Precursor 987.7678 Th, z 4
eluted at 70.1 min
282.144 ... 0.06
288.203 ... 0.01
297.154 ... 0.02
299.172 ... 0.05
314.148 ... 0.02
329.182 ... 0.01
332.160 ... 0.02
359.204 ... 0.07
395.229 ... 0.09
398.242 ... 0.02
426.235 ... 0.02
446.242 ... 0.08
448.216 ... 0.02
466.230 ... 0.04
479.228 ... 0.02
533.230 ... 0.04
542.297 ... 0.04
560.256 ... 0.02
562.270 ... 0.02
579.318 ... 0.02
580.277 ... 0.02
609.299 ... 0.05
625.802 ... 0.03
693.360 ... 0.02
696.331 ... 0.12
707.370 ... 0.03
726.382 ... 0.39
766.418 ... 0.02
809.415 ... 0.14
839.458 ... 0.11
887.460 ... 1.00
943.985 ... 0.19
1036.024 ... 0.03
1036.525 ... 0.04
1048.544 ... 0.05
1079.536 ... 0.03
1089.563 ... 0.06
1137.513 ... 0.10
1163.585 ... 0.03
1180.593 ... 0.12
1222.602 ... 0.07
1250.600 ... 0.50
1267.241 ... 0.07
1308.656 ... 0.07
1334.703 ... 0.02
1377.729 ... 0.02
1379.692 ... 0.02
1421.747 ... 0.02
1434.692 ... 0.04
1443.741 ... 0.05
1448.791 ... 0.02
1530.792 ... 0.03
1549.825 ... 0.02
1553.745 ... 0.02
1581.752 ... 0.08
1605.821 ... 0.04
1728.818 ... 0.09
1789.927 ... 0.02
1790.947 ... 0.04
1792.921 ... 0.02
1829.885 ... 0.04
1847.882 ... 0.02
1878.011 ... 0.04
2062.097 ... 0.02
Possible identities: {"QAVVQTTPPRDLAATQISPSPPSPSIQGQSVLSYSPSR": "99%"}
Modifications: none | Elemental formula: C171H279N49O58 | Calculated mass: 3947.0389 Da | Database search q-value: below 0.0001 | Protein match: Transmembrane protein 209 (Tmem209, Q8BRG8) | Species: Mus musculus | Neutral mass: 3947.042 Da | Residues the ladder does not order: Q1-V3, Q5-A13, P19-S20, P22-S23, P24-S25, G28-V31, P36-R38
Peaks accounted for:
- y18++, 943.99
- y7, 809.42
- y11, 1180.59
- y6, 696.33
- b16++, 839.46
- y4, 446.24
- y12, 1308.66
- y3, 359.20
- b3-NH3, 282.14
- y5, 609.30
- b3, 299.17
- b18, 1878.01
- y20++ isotope, 1036.53
- y15, 1605.82
- int(PSPPS), 466.23
- y11-NH3, 1163.59
- y20++, 1036.02
- y21++, 1079.54
- b14, 1448.79
- y17, 1789.93
- int(QGQ), 314.15
- b4, 398.24
- b15-H2O++, 766.42
- b20, 2062.10
- b13, 1377.73
- b15, 1549.83
- int(QISP), 426.24
- int(PPSPSI), 579.32
- y13, 1421.75
- int(VQT), 329.18
Further peaks fit a co-eluting peptide: SDSRSPGSISYLPSFFTK, 2+, precursor 988.49. Ions: y3 395.23, b5 533.23, y4 542.30, y6 726.38, y9 1089.56, b11 1137.51, b12 1250.60, b14 1434.69, y14 1530.79, b15 1581.75, b16 1728.82

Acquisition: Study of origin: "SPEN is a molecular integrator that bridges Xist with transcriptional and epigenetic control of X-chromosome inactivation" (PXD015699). Sample source (organism): Mus musculus. The sample: material: nuclear extract; extract: GFP-trap immunoprecipitate. Enzyme used for proteolysis: trypsin. The instrument was Q Exactive HF-X, and the fragmentation method was HCD.